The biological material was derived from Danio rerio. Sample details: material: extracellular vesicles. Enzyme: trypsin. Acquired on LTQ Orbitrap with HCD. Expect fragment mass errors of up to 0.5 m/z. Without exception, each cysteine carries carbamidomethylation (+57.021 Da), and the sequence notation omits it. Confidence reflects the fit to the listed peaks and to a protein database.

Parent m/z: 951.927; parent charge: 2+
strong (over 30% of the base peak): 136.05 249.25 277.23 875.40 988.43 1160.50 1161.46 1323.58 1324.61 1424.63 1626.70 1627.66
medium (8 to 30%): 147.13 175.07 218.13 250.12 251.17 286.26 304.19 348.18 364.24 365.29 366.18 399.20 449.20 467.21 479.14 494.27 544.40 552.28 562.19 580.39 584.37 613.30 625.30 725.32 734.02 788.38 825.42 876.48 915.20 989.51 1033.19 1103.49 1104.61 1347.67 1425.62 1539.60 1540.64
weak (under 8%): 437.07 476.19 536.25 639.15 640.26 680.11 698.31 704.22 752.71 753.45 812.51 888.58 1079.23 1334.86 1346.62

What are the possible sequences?
IYSDTYGDISYMEFAK, probability 99%

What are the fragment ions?
y10 = 1160.50; a2 = 249.25; imm. Y = 136.05; y11 = 1323.58; y7 = 875.40; y14 = 1626.70; b2 = 277.23; y10 M+1 = 1161.46; y8 = 988.43; y11 M+1 = 1324.61; y14 M+1 = 1627.66; y12 = 1424.63; y6 = 788.38; y3 = 365.29; y7 M+1 = 876.48; y5 = 625.30; y9 = 1103.49; b4 = 479.14; y4 = 494.27; y12 M+1 = 1425.62; y8 M+1 = 989.51; y2 = 218.13; b5 = 580.39; y13 = 1539.60; b3 = 364.24; y1 = 147.13; y13 M+1 = 1540.64; b5-H2O = 562.19; y3-NH3 = 348.18; a5 or y9^2+ = 552.28; y9 M+1 = 1104.61; b6-H2O = 725.32; y4-H2O = 476.19

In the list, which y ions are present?
y1, y2, y3, y4, y5, y6, y7, y8, y9, y10, y11, y12, y13 and y14.

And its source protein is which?
116 kDa U5 small nuclear ribonucleoprotein component isoform X1 (eftud2, A0AC58IHT3), residues 327 to 342.

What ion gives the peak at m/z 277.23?
At m/z 277.23: b2, corresponding to the first 2 residues (IY), charge 1+.

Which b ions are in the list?
b2, b3, b4 and b5.